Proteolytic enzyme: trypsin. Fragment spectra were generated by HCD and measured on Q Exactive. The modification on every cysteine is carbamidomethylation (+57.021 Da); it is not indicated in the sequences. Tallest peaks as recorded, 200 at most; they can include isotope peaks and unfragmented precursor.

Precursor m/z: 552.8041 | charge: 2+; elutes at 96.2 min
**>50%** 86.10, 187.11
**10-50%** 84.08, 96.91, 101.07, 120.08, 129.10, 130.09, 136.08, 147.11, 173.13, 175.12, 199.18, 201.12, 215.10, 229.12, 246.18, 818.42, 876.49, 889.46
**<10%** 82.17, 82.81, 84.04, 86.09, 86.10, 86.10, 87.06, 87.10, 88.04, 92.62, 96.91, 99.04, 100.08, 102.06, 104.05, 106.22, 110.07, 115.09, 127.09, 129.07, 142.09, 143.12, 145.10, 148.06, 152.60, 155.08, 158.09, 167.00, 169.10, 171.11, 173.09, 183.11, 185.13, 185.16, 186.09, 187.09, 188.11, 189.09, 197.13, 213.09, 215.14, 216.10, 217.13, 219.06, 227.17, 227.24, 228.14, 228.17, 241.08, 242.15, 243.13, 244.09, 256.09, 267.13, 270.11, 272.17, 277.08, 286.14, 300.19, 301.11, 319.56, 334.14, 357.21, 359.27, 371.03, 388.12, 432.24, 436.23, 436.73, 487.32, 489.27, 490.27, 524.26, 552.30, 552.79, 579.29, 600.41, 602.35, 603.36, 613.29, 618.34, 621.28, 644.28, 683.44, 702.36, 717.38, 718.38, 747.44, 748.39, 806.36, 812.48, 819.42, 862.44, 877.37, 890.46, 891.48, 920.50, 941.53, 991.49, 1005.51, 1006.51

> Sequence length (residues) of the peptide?
9 residues long.

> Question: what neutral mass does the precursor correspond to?
1103.594 Da, found by subtracting 1.00728 from the m/z and multiplying the difference by 2.

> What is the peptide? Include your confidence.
{"VEEM[Oxidation]LQLVK": "confident, 99%"}

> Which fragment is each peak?
147.11 is y1 | 246.18 is y2 | 359.27 is y3 | 487.32 is y4 | 600.41 is y5 | 747.44 is y6 | 876.49 is y7 | 229.12 is b2 | 129.10 is y1-18 | 130.09 is y1-17 | 228.17 is y2-18 | 683.44 is y6-64 | 812.48 is y7-64 | 941.53 is y8-64 | 201.12 is a2 | 84.04 is immonium E-18 | 84.08 is immonium K-17 | 86.10 is immonium L/I | 101.07 is immonium Q | 102.06 is immonium E | 104.05 is immonium M

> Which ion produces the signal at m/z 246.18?
m/z 246.18 = y2; the last 2 residues (VK), charge 1+.

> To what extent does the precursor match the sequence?
Calculated m/z: 552.8021; error: +3.6 ppm.

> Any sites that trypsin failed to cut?
No.

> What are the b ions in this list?
b2.